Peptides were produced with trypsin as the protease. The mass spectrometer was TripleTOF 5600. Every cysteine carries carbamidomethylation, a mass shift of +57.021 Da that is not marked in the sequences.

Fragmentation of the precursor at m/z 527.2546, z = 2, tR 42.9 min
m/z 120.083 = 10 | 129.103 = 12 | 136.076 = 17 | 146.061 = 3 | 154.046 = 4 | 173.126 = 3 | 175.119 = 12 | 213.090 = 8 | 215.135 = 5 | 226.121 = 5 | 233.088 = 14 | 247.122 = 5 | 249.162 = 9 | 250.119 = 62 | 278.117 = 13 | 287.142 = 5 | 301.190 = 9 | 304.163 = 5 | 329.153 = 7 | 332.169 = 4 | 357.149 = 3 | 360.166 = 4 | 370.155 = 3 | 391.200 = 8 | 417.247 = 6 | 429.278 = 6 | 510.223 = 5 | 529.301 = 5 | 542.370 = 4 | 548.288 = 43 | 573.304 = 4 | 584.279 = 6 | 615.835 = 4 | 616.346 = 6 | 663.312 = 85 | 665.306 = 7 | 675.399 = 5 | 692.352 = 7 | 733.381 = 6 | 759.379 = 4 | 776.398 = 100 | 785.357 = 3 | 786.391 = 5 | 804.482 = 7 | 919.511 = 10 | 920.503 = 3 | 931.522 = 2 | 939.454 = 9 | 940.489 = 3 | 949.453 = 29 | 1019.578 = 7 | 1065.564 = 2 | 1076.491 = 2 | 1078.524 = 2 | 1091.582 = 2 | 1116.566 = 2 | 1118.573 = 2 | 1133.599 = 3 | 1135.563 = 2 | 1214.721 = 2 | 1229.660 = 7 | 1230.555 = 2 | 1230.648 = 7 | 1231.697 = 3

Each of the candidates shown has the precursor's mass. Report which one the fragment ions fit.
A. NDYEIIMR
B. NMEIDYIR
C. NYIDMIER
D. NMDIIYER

Answer: C

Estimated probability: 99%
Fragment assignments:
  136.076 Y immonium
  175.119 y1
  250.119 a2
  278.117 b2
  304.163 y2
  391.200 b3
  417.247 y3
  548.288 y4
  663.312 y5
  759.379 y6-NH3
  776.398 y6
  939.454 y7